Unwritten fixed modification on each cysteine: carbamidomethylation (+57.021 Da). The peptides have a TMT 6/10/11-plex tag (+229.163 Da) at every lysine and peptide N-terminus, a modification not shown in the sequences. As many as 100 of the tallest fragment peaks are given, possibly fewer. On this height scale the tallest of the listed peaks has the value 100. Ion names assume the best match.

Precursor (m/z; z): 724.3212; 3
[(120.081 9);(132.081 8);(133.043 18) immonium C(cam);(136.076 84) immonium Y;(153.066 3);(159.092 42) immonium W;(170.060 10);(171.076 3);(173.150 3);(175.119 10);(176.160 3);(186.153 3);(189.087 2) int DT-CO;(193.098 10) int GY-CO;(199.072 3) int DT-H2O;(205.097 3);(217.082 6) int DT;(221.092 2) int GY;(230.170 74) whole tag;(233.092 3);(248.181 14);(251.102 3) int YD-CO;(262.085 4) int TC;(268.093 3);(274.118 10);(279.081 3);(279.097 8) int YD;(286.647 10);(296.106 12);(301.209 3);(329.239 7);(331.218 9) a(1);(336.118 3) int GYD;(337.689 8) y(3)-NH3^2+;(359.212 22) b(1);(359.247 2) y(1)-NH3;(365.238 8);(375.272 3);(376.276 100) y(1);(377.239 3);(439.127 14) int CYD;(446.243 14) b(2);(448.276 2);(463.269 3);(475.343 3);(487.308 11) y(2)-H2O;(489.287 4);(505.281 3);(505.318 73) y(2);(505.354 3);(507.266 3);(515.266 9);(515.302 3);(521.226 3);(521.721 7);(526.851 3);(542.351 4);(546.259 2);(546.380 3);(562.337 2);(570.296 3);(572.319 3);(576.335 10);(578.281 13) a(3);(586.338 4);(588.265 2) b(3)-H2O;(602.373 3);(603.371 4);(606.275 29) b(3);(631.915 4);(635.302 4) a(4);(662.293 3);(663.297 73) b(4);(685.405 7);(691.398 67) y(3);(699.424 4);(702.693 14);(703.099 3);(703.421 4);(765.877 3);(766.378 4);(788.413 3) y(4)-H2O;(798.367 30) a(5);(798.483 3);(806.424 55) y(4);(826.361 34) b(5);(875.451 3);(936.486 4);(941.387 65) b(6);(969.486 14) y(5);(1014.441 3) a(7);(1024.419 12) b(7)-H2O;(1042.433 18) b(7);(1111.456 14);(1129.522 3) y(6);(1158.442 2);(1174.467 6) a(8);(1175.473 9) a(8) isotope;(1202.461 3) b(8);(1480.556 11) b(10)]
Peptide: ESCGYDTCYDWEK (confidence 0.99)
Modifications: only the fixed ones
Formula: C88[13C]8H137N19[15N]2O32S2
Calculated mass: 2169.9389 Da
Backbone bonds with an ion: 12 of 12
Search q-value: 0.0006
From protein: Complement component C6 (C6, P13671)
Position in protein: 860-872
Order not shown by the fragments: none

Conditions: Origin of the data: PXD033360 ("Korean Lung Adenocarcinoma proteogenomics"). The sample was sourced from Homo sapiens. Sample conditions: material: lung tissue; clinical group: never-smoker lung adenocarcinoma without EGFR or ALK alteration; extract: tryptic peptides, high-pH reversed-phase fraction, global proteome; fraction: 15. Protease: trypsin. The peptide ions were fragmented by HCD; the mass spectrometer was Q Exactive.